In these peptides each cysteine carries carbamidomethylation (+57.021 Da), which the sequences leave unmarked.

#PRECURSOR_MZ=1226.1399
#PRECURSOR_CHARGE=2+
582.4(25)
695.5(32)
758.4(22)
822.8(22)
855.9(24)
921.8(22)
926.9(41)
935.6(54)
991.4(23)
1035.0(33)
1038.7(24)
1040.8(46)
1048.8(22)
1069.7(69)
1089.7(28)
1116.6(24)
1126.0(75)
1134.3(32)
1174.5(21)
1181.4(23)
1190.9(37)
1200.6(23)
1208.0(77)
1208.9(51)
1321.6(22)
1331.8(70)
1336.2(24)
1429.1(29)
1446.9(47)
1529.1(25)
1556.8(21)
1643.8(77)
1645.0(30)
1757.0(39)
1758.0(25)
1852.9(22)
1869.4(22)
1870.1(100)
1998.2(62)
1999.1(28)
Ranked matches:
- LSLGVENYEDIER[+10.0083]DIIQALDK[+8.0142] | 99%
Modifications: a heavy SILAC label on R13 and a heavy SILAC label on K21
Cleavages seen: 10 of 20
Protein: homocysteine desulfhydrase (NWMN_0351, A0A0H3KEB2)
Organism: Staphylococcus aureus
Observed mass: 2450.265 Da
Order taken from the database: L1-S2, G4-E6, N7-E9, I11-E12, R13-D14, A18-K21
Fragment assignments: 582.4: y5, 695.5: y6, 926.9: y15++, 935.6: b16++, 1069.7: y18++, 1089.7: y9, 1126.0: y19++, 1331.8: y11, 1446.9: y12, 1643.8: b14, 1757.0: b15, 1758.0: b15 isotope, 1852.9: y15 or b16-NH3, 1870.1: b16, 1998.2: b17, 1999.1: b17 isotope

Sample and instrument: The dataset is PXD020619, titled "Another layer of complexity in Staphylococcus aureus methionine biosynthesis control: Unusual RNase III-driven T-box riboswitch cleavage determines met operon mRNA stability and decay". Sample species: Staphylococcus aureus subsp. aureus str. Newman. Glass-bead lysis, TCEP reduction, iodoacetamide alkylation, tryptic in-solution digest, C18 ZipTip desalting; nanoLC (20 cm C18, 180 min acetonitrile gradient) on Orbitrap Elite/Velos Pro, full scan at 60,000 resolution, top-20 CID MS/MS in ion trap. Recorded for this sample: strain: Newman; material: cells; medium: chemically defined medium without methionine; treatment: methionine addition after methionine deprivation; dose: 10 mM methionine. Digestion was done with trypsin. Fragment tolerance: 0.5 m/z.